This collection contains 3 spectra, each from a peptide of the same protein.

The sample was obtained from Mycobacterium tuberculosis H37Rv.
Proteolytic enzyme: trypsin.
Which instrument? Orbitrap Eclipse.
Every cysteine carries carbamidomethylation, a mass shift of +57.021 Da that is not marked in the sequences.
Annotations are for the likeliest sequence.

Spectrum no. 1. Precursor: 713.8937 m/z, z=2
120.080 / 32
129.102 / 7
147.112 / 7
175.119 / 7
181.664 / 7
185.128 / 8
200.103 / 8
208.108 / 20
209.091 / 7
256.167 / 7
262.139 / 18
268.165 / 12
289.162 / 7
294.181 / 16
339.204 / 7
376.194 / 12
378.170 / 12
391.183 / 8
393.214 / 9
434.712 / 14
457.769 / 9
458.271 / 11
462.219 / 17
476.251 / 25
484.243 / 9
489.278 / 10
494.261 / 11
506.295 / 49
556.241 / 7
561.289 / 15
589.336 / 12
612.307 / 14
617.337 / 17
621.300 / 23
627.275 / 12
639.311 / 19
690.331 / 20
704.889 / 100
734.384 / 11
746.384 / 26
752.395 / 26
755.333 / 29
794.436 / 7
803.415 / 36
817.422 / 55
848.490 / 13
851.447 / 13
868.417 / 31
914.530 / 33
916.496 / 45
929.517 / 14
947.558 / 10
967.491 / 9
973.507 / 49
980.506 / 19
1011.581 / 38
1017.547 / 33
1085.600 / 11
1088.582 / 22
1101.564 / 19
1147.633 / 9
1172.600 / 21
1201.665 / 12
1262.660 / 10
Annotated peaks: 147.112 y1, 262.139 y2, 391.183 y3, 462.219 y4, 561.289 y5, 690.331 y6, 803.415 y7, 916.496 y8, 1017.547 y9, 1088.582 y10, 1201.665 y11, 339.204 b3, 129.102 y1-H2O, 208.108 b2-H2O, 209.091 b2-NH3, 393.214 b4-NH3, 494.261 b5-NH3, 848.490 b8-H2O, 947.558 b9-H2O, 1147.633 b11-H2O, 1262.660 b12-H2O, 704.889 precursor-H2O 2+
Peptide candidates:
#1 QPIATILEVAEDK - 0.99
Looks chimeric with: NPESQAQLVAQGVAEQLSNR (3+, m/z 713.70): 175.119 y1, 289.162 y2, 376.194 y3, 489.278 y4, 617.337 y5, 627.275 b6, 746.384 y6, 755.333 b7, 817.422 y7, 868.417 b8, 973.507 y9, 1101.564 y10, 1172.600 y11

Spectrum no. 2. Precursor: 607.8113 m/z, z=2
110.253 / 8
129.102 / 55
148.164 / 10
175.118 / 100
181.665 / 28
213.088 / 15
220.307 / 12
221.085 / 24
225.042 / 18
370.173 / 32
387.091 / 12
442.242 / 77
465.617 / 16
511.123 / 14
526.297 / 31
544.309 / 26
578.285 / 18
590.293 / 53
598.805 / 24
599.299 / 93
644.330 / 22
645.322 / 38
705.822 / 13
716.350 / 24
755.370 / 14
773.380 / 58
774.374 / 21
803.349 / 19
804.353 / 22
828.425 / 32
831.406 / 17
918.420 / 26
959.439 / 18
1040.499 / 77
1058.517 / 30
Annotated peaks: 175.118 y1, 644.330 y6, 773.380 y7, 959.439 y9, 1058.517 y10, 442.242 b4, 828.425 b8, 1040.499 b10, 370.173 y3-NH3, 755.370 y7-H2O, 598.805 precursor-H2O 2+, 599.299 precursor-NH3 2+, 213.088 internal PD
Peptide candidates:
#1 RVADELGSPDR - 0.99

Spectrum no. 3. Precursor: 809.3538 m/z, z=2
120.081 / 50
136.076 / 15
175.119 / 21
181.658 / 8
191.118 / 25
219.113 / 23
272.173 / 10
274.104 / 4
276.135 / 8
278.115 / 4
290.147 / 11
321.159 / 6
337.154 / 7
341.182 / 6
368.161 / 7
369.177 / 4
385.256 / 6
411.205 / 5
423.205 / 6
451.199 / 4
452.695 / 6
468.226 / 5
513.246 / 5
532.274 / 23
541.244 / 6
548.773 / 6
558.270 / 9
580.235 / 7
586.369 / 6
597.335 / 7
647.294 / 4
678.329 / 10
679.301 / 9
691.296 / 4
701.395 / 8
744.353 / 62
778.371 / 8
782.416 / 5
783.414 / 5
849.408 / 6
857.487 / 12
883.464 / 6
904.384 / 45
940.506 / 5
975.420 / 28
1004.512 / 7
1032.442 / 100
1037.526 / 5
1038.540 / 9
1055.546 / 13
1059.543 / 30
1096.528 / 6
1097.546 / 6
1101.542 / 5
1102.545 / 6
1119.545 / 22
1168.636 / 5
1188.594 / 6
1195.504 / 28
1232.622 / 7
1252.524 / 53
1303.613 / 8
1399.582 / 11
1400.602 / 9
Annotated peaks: 175.119 y1, 290.147 y2, 532.274 y4, 647.294 y5, 744.353 y6, 904.384 y7, 452.695 y7 2+, 975.420 y8, 1032.442 y9, 1195.504 y10, 1252.524 y11, 219.113 b2, 423.205 b4, 691.296 y12-H2O 2+, 191.118 a2, 276.135 internal AFG, 278.115 internal GYG, 368.161 internal FGY, 120.081 F immonium, 136.076 Y immonium
Peptide candidates:
#1 FAFGYGACPDLEDR - 0.99
Looks chimeric with: NSLDEPIAVVGMGCR (2+, m/z 809.39): 580.235 y5, 679.301 y6, 778.371 y7, 849.408 y8, 1038.540 b10, 1059.543 y10, 1188.594 y11, 1303.613 y12

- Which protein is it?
  Methionine synthase (metH, O33259).

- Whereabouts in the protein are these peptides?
  RVADELGSPDR (109-119), QPIATILEVAEDK (767-779), FAFGYGACPDLEDR (1136-1149).

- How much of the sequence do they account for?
  The coverage comes to 38 of 1192 residues, or 3%.